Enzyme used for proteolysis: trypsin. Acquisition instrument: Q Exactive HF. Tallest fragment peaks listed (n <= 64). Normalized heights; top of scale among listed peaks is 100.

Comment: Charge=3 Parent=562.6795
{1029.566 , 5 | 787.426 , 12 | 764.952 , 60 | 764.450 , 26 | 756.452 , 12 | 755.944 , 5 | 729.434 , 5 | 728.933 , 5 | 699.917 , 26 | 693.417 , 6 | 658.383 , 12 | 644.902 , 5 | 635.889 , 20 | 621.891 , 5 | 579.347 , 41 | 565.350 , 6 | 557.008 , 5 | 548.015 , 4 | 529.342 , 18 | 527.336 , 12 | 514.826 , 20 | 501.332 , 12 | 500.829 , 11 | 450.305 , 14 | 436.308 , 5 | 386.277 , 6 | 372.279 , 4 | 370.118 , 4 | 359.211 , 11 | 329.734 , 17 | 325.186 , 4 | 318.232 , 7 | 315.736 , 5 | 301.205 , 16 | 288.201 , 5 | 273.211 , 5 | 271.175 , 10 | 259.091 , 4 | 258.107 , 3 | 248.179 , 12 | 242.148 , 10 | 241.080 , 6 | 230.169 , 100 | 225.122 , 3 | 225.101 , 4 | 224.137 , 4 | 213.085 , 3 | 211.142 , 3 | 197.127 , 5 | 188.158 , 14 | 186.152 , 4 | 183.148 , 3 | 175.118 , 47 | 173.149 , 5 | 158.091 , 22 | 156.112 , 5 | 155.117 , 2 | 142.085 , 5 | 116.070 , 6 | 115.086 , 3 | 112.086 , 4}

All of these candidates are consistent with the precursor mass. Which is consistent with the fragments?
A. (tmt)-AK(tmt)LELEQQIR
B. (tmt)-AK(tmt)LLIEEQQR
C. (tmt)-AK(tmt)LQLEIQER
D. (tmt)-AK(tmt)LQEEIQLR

It's D: (tmt)-AK(tmt)LQEEIQLR.

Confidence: 99%
Matched peaks:
mz,ion
175.12,y1
288.20,y2
529.34,y4
658.38,y5
787.43,y6
693.42,y9^2
301.21,b1
329.73,b2^2
386.28,b3^2
450.31,b4^2
514.83,b5^2
579.35,b6^2
635.89,b7^2
699.92,b8^2
756.45,b9^2
158.09,y1-NH3
271.18,y2-NH3
273.21,a1
557.01,precursor-NH3^3
241.08,internal-EE-H2O
242.15,internal-LQ
258.11,internal-QE
259.09,internal-EE
112.09,Imm-R-NH3
230.17,whole tag